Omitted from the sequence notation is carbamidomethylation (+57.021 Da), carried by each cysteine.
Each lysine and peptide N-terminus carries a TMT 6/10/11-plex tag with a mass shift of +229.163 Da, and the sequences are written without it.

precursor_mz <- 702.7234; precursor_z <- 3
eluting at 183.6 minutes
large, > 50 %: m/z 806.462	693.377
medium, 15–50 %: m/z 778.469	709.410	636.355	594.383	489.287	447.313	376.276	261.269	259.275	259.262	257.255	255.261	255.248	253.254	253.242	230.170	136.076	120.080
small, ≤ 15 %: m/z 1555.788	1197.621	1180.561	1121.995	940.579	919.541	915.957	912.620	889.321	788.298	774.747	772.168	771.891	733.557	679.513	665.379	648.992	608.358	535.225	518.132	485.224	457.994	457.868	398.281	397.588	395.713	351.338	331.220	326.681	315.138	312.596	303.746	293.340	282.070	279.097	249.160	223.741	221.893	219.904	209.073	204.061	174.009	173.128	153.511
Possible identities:
* TTGFGLIYDSLDFAK (secure)
Mass error: +1.6 ppm; Backbone bonds with an ion: 10 of 14; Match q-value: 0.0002; From protein: Small ribosomal subunit protein eS24 (MGAL_10B046296, A0A8B6BL09); Protein's organism: Mytilus galloprovincialis; Neutral mass: 2105.148 Da
Fragment annotation: 120.080 [imm. F]; 136.076 [imm. Y]; 230.170 [cleaved tag]; 279.097 [int(YD)]; 331.220 [b1]; 376.276 [y1]; 447.313 [y2]; 489.287 [b3]; 594.383 [y3]; 608.358 [a4]; 636.355 [b4]; 665.379 [a5]; 693.377 [b5]; 709.410 [y4]; 778.469 [a6]; 806.462 [b6]; 919.541 [b7]

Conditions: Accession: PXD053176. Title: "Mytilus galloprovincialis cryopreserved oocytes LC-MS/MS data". Taxonomy: Mytilus galloprovincialis. Recorded for this sample: material: oocytes; multiplexed conditions: seawater control, DMSO 1.5 M, ethylene glycol 1.5 M, each cryoprotectant with flash freezing or monitored slow freezing; fraction: 6. Peptides were produced with trypsin as the protease. MS instrument: LTQ Orbitrap Elite.